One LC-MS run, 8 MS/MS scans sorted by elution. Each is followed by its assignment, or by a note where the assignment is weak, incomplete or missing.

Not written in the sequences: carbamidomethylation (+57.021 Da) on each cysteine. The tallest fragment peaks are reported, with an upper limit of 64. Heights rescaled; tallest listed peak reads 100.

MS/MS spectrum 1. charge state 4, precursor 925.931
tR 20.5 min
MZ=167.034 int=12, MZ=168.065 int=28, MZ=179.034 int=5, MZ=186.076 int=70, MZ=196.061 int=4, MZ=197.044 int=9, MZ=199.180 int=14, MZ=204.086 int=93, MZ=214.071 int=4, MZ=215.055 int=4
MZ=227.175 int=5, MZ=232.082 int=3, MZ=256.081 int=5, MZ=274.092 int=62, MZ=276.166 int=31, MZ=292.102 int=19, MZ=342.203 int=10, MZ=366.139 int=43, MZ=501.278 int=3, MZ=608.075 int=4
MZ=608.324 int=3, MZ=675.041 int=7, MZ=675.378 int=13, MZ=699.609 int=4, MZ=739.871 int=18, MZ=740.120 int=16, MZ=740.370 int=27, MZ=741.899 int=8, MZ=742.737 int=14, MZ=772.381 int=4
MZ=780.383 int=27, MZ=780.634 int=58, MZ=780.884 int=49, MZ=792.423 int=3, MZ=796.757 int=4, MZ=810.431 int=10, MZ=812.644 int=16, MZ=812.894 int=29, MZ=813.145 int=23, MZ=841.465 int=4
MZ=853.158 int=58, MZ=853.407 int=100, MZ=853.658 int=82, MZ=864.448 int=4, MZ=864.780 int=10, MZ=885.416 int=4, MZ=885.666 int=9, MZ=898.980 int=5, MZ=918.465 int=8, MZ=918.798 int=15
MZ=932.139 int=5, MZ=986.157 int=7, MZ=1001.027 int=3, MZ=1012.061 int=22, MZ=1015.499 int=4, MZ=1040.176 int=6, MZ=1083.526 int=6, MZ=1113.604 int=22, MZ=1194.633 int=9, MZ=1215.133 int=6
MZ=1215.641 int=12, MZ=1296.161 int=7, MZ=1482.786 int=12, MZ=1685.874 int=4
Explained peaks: nothing assigned
Best hit: no confident match

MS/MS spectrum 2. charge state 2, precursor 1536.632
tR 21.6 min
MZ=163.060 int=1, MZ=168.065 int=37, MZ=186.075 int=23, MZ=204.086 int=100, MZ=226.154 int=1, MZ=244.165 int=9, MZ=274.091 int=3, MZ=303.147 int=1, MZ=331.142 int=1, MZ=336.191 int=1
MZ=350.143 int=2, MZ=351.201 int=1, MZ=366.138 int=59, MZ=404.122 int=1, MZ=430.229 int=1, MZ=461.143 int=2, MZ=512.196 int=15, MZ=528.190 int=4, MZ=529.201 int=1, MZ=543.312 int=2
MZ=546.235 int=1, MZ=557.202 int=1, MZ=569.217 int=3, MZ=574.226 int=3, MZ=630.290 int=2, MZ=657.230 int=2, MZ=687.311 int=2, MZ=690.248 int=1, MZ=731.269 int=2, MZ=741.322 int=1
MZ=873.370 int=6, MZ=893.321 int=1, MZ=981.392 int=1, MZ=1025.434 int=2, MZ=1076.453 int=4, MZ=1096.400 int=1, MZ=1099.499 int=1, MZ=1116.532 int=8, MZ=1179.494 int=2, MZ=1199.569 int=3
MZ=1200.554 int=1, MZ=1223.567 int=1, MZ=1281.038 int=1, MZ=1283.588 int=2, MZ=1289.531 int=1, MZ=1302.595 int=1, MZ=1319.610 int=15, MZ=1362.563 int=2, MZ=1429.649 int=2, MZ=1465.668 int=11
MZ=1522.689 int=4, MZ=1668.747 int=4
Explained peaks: {"244.165": "y2", "430.229": "y4", "543.312": "y5", "404.122": "b3", "461.143": "b4", "574.226": "b5", "687.311": "b6", "873.370": "b8", "226.154": "y2-18", "557.202": "b5-17", "741.322": "b7-17", "546.235": "a5", "168.065": "HexNAc-2H2O", "186.075": "HexNAc-H2O", "204.086": "HexNAc", "366.138": "HexHexNAc", "512.196": "HexHexNAcFuc", "528.190": "Hex2HexNAc", "1116.532": "Y0", "1319.610": "Y1", "1465.668": "Y1+Fuc", "1522.689": "Y2", "1668.747": "Y2+Fuc", "331.142": "int. CGI"}
Best hit: NECGILADPK with an N-glycan of about 1956 Da, composition not settled, 90%

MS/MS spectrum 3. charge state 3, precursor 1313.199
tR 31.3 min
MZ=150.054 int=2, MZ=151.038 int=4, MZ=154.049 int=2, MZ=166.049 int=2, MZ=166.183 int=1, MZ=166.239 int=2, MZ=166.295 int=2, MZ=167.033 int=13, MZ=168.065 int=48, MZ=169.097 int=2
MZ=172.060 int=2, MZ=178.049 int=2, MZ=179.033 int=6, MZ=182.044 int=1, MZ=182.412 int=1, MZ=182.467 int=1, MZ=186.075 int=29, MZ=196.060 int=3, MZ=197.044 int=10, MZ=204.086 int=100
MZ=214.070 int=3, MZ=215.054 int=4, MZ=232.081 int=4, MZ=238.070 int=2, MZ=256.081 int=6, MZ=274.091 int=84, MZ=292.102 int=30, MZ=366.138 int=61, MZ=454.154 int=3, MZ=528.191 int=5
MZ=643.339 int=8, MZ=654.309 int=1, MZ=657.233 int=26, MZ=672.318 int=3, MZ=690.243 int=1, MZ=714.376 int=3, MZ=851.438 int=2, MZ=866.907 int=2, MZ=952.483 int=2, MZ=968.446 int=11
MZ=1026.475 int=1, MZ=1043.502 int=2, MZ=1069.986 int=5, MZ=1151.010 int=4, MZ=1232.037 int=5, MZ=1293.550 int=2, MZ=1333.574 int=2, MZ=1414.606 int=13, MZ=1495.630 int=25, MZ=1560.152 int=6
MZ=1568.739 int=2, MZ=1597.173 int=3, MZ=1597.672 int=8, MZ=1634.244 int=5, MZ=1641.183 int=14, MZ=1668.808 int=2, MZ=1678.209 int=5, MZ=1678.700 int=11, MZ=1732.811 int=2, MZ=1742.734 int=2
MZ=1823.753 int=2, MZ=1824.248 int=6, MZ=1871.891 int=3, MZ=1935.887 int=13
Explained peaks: {"643.339": "y6", "714.376": "y7", "851.438": "y8", "952.483": "y9", "1026.475": "b9-64", "168.065": "HexNAc-2H2O", "186.075": "HexNAc-H2O", "204.086": "HexNAc", "274.091": "NeuAc-H2O", "292.102": "NeuAc", "366.138": "HexHexNAc", "528.191": "Hex2HexNAc", "657.233": "HexHexNAcNeuAc", "866.907": "Y0^2", "968.446": "Y1^2", "1069.986": "Y2^2", "1151.010": "Y3^2", "1232.037": "Y4^2", "1732.811": "Y0", "1935.887": "Y1", "169.097": "int. AP"}
Best hit: SFM[Oxidation]VN[Glycan:HexNAc4Hex5NeuAc2]WTHAPGNVEK, 90%
Modifications: oxidation on M3 and an N-glycan of composition HexNAc4Hex5NeuAc2 on N5 | Elemental formula: C161H249N27O84S

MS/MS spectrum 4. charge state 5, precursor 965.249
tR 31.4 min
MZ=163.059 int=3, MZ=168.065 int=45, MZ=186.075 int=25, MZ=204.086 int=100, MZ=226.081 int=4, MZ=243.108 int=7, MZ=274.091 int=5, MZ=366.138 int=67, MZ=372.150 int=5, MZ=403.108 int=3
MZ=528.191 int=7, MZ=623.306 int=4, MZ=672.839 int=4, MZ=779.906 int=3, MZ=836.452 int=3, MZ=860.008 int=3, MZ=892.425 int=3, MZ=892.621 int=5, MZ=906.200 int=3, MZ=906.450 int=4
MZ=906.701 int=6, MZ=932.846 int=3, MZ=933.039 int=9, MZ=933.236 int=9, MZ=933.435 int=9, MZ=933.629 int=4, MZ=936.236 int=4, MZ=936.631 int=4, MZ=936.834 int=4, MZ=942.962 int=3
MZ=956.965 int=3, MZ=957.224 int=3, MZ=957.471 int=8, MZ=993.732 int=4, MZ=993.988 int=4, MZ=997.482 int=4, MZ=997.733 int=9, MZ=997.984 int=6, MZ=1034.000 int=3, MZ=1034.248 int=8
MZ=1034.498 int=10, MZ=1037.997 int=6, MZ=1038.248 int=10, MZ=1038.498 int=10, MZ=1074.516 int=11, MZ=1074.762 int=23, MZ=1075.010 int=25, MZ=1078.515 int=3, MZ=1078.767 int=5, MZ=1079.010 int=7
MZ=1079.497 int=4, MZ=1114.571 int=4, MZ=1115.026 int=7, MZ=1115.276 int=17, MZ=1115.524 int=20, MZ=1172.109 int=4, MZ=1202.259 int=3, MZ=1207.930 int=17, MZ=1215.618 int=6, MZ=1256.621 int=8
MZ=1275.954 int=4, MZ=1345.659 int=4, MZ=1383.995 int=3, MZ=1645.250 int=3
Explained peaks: {"623.306": "y11^2", "672.839": "y12^2", "779.906": "y14^2", "836.452": "y15^2", "243.108": "b2", "372.150": "b3", "226.081": "b2-17", "168.065": "HexNAc-2H2O", "186.075": "HexNAc-H2O", "204.086": "HexNAc", "366.138": "HexHexNAc", "528.191": "Hex2HexNAc", "906.200": "Y1^4", "956.965": "Y2^4", "997.482": "Y3^4", "1037.997": "Y4^4", "1078.515": "Y5^4", "1207.930": "Y1^3", "1256.621": "Y1+Fuc^3", "906.450": "Y1^4 13C", "906.701": "Y1^4 13C2", "957.224": "Y2^4 13C", "957.471": "Y2^4 13C2", "997.733": "Y3^4 13C", "997.984": "Y3^4 13C2", "1038.248": "Y4^4 13C", "1038.498": "Y4^4 13C2", "1078.767": "Y5^4 13C", "1079.010": "Y5^4 13C2"}
Best hit: NQELEDNVHISPNGSIITIVGTRPSNHGTYR plus an N-glycan near 1404 Da; its composition is open, 90%

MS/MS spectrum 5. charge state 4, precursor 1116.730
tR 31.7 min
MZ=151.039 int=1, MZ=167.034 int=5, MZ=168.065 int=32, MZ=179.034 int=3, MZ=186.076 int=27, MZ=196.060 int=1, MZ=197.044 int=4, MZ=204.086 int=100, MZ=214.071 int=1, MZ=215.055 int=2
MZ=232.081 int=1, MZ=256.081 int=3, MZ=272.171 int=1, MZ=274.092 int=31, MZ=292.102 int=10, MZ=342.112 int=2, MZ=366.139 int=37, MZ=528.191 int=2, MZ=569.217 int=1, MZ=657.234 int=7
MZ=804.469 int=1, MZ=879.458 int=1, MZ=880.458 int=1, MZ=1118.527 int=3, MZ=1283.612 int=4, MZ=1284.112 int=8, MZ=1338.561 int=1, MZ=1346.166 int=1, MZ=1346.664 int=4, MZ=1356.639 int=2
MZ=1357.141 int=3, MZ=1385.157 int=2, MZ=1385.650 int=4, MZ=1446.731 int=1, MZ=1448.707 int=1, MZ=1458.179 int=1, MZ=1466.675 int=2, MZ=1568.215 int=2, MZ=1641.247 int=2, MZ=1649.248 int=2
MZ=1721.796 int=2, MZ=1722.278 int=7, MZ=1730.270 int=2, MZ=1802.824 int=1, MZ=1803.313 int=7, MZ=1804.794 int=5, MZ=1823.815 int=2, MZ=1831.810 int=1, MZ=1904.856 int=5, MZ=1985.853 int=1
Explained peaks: nothing assigned
Best hit: unidentified

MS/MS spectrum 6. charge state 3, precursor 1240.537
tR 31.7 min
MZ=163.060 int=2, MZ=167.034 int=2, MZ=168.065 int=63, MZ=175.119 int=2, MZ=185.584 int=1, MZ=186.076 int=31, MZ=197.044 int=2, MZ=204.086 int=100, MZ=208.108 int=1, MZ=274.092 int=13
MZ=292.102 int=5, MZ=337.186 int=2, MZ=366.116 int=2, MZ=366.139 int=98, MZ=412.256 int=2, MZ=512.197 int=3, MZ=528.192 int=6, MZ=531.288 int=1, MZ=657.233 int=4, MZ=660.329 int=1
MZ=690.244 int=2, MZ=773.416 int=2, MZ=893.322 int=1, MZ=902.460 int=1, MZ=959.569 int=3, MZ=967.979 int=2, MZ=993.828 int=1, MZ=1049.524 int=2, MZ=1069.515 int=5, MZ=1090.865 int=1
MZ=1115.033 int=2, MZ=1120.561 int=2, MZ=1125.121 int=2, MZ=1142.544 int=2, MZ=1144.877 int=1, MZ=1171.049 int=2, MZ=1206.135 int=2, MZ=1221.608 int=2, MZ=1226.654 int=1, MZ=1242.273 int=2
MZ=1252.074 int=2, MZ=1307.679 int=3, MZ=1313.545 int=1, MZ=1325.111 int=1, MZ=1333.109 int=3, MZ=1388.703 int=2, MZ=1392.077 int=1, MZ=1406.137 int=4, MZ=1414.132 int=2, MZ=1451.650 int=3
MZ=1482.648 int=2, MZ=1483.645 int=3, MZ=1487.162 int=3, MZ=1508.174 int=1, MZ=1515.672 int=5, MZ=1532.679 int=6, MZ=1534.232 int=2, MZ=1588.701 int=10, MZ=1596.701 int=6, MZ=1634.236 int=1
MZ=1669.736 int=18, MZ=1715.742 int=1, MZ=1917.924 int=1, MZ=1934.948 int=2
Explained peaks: {"175.119": "y1", "531.288": "y4", "660.329": "y5", "773.416": "y6", "902.460": "y7", "1049.524": "y8", "1120.561": "y9", "1221.608": "y10", "168.065": "HexNAc-2H2O", "186.076": "HexNAc-H2O", "204.086": "HexNAc", "366.139": "HexHexNAc", "528.192": "Hex2HexNAc", "967.979": "Y0^2", "1069.515": "Y1^2", "1171.049": "Y2^2", "1252.074": "Y3^2", "1333.109": "Y4^2", "1414.132": "Y5^2", "1934.948": "Y0"}
Best hit: TLAGENQTAFEIEELNR with an N-glycan of about 1785 Da, composition not settled, 90%

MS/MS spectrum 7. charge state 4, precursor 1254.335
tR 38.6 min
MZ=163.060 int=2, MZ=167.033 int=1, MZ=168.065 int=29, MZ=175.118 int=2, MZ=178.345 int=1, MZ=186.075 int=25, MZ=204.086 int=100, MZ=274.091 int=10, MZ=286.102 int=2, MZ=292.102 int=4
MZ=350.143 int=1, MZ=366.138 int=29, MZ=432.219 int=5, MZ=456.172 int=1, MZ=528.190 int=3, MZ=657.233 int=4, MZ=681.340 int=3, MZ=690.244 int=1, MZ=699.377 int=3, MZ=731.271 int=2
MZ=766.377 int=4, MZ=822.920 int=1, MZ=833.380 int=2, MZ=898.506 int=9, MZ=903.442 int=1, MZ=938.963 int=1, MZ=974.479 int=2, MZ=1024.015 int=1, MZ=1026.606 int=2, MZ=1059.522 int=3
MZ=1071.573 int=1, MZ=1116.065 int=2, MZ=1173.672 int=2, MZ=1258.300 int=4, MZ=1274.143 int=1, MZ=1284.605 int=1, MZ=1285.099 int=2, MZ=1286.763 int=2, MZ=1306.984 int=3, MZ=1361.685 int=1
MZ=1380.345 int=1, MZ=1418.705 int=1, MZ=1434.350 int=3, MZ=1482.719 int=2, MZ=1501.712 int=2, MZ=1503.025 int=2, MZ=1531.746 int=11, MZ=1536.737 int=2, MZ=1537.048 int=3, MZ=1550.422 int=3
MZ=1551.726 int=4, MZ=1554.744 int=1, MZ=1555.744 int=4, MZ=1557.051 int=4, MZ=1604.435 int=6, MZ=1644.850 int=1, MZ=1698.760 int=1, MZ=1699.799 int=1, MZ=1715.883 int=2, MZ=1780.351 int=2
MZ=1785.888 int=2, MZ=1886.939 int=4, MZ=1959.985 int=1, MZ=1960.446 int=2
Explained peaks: nothing assigned
Best hit: none found

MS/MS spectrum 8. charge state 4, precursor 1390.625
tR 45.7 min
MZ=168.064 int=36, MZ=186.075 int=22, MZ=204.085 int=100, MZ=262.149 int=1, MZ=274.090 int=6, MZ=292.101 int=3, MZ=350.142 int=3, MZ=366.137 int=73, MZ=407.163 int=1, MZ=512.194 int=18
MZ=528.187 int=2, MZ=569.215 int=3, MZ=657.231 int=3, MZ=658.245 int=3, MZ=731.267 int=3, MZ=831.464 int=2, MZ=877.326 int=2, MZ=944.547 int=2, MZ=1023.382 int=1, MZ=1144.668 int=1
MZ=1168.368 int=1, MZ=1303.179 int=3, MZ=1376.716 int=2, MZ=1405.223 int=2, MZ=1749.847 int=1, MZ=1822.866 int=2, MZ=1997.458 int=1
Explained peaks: nothing assigned
Best hit: unassigned

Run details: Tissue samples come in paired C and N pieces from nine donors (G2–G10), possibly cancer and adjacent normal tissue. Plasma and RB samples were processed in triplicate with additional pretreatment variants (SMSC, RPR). The proteins had been digested by trypsin. MS/MS fragmentation: HCD.